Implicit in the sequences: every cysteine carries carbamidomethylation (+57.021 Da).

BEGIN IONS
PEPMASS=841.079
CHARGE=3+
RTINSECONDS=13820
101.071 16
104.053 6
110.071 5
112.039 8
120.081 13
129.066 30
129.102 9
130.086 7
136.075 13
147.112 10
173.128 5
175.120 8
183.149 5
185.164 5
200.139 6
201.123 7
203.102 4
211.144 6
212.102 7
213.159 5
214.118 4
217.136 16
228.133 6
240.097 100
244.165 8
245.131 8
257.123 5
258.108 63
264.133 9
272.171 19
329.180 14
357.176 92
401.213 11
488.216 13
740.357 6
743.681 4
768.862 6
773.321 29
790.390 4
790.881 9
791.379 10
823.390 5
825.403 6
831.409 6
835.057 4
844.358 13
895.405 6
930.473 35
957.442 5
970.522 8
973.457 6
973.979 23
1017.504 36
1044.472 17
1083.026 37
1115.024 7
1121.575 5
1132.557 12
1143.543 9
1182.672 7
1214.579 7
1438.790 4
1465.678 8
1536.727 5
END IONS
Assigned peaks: imm. Q 101.071, imm. M 104.053, imm. H 110.071, int AG 129.066, int SL-CO 173.128, y1 175.120, int PL-CO 183.149, int QV-CO 200.139, int SL 201.123, int PL 211.144, int QV 228.133, b2-H2O 240.097, b2 258.108, y2 272.171, a3 329.180, b3 357.176, y3 401.213, b4 488.216, y15 2+ 768.862, y6 773.321, y16 2+ 825.403, y7 844.358, y18 2+ 930.473, y8 957.442, y19 2+ 973.979, y20 2+ 1017.504, y9 1044.472, y21 2+ 1083.026, y22 2+ 1132.557, y10 1143.543, y11 1214.579, y14 1465.678, y15 1536.727
Candidate: (ac)-SQVMSSPLLAGGHAVSLAPCDEPR, near certain, 99%
Modified residues: acetylation on the N-terminus; Elemental formula: C106H173N31O36S2; Calculated mass: 2520.2101 Da; Intensity explained: 75%; Observed mass: 2520.215 Da; Order not shown by the fragments: S1-Q2, P7-L8, G11-H13, P19-D21

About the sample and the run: Sample source (organism): Homo sapiens. Sample conditions: material: primary fallopian tube epithelial cells. The protein sample was treated with trypsin for digestion. MS/MS fragmentation: HCD.